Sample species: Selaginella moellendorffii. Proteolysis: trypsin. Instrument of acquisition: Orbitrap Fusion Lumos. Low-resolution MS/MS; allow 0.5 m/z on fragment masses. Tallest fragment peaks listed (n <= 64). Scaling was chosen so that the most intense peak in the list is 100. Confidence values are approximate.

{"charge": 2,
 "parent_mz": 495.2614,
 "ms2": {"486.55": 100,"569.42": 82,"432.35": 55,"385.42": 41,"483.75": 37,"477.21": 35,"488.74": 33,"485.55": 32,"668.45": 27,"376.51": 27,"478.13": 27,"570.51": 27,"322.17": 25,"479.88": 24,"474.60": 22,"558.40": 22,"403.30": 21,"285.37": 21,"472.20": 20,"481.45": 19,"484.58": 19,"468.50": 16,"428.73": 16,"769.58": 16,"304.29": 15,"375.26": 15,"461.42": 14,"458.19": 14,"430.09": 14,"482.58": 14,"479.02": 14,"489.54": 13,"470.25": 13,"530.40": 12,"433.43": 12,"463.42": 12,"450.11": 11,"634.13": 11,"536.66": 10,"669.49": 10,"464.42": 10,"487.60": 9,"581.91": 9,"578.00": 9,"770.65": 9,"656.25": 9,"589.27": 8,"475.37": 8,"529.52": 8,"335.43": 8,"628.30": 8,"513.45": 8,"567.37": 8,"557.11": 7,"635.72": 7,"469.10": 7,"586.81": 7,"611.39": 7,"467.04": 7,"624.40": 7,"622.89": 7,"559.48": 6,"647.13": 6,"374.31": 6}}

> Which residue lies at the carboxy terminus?
R, that is, arginine.

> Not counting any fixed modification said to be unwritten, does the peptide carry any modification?
None.

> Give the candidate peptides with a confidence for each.
1) GYTVHGTVR [99%]

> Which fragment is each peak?
285.37 y5++, 304.29 b3-H2O+, 322.17 b3+, 375.26 y3+, 385.42 y7++, 403.30 b4-H2O+, 432.35 y4+, 433.43 y4+ iso1, 467.04 y8++, 486.55 prec-H2O++, 558.40 b5+, 559.48 b5+ iso1, 569.42 y5+, 570.51 y5+ iso1, 668.45 y6+, 669.49 y6+ iso1, 769.58 y7+, 770.65 y7+ iso1

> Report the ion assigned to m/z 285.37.
Ion: y5++. m/z: 285.37. Corresponds to the last 5 residues (HGTVR), charge 2+.

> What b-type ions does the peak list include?
b3 and b5.

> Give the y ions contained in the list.
y3, y4, y5, y6, y7 and y8.

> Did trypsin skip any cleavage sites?
None were missed.